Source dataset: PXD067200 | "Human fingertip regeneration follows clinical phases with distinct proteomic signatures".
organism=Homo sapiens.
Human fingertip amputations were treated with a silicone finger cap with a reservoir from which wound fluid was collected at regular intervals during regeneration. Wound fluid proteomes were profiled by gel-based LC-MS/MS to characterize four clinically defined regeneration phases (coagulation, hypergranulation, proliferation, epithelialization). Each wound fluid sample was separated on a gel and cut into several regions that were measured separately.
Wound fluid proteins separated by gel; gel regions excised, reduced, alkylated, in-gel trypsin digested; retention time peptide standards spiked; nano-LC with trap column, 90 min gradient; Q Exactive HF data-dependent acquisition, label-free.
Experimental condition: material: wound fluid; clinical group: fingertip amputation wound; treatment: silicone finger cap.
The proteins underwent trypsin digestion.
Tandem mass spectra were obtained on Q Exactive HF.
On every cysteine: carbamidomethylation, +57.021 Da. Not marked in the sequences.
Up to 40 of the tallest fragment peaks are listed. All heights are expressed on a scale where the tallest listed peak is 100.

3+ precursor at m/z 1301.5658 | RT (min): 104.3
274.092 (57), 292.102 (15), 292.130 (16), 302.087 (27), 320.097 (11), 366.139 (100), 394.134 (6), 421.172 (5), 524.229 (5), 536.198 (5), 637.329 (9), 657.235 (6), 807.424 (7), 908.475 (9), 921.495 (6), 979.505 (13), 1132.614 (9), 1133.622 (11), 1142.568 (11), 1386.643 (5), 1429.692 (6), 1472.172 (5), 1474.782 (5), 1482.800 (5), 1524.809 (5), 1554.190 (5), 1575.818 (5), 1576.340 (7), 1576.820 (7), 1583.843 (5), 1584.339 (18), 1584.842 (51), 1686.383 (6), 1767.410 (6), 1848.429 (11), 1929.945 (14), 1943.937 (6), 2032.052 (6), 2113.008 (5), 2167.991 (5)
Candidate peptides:
1. YQEDTCYGDAGSAFAVHDLEEDTWYATGILS(fo)FDK - 0.40
2. other - 0.60
Assigned peaks: 524.23 is y_4, 637.33 is y_5, 807.42 is y_7, 908.48 is y_8, 979.51 is y_9, 1142.57 is y_10, 1429.69 is y_12, 2167.99 is y_18, 1472.17 is y_27²⁺, 292.13 is b_2, 421.17 is b_3, 536.20 is b_4